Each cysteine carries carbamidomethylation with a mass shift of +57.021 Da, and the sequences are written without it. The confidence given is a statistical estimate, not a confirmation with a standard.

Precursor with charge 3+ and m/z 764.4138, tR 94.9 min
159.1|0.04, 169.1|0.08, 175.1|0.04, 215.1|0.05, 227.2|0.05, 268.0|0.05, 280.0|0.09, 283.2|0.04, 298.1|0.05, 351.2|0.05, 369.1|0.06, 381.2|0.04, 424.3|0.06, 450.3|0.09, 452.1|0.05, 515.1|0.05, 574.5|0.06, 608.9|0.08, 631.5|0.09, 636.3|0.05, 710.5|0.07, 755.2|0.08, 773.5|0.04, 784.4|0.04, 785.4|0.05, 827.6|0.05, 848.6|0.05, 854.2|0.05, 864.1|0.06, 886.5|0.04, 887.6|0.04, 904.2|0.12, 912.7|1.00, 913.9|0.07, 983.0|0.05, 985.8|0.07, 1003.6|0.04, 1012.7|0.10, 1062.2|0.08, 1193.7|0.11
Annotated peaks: 631.5: y6; 864.1: y16²⁺; 912.7: y17²⁺; 608.9: y17³⁺; 1012.7: y19²⁺; 1062.2: y20²⁺; 169.1: b2; 268.0: b3; 369.1: b4; 773.5: b15²⁺; 1003.6: y19-H2O²⁺; 351.2: b4-H2O; 450.3: b5-H2O
Peptide: APVTVPPADELDRLADLLNGSK
Probability correct: 90%
Not ruled out: none found
PTMs: none; Formula: C100H167N27O34; Error: +1.2 ppm; Explained intensity: 54%; Taxon: Methylorubrum extorquens; Observed mass: 2290.220 Da

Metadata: Sample source (organism): Methylorubrum extorquens PA1. Conditions of this sample: strain: PA1; material: bacterial cells. The enzyme used for digestion was trypsin. Which instrument and fragmentation? Orbitrap Fusion and HCD. Fragment masses are of low resolution, good to about 0.5 m/z.